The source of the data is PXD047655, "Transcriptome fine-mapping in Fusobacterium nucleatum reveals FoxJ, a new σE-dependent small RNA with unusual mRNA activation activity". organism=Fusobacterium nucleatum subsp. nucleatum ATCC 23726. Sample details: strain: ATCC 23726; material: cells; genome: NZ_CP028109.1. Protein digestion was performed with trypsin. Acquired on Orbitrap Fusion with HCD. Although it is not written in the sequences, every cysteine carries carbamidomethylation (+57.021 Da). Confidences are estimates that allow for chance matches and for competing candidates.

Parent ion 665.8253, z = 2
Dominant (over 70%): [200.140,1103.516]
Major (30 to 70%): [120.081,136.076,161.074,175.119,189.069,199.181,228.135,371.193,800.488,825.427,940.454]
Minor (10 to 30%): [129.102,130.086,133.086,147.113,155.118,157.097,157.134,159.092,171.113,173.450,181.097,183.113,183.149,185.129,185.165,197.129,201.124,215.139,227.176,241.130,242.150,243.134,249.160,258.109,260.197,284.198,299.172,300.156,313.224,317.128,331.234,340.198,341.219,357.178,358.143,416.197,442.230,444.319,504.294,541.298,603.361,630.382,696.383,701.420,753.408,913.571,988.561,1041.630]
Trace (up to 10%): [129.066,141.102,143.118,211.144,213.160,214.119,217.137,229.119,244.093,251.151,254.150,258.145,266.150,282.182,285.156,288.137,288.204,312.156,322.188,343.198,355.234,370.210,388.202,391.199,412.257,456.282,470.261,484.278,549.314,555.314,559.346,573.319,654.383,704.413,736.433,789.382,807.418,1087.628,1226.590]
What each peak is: 175.12 y1 +R, 288.20 y2 +I, 549.31 y4 +NF, 696.38 y5 +F, 825.43 y6 +E, 940.45 y7 +D, 1103.52 y8 +Y, 228.14 b2 +NL, 391.20 b3 +Y, 807.42 y6-H2O, 200.14 a2, 120.08 imm(F), 136.08 imm(Y)
Top candidate: NLYDEFNFIR [confident, 99%]
Formula: C62H87N15O18
Monoisotopic mass: 1329.6354 Da
Mass error: +0.5 ppm
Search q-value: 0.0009
Source protein: AAA-ATPase-like domain-containing protein (HMPREF0397_1923, D5RFD8)
Location: 145-154
Neutral mass: 1329.636 Da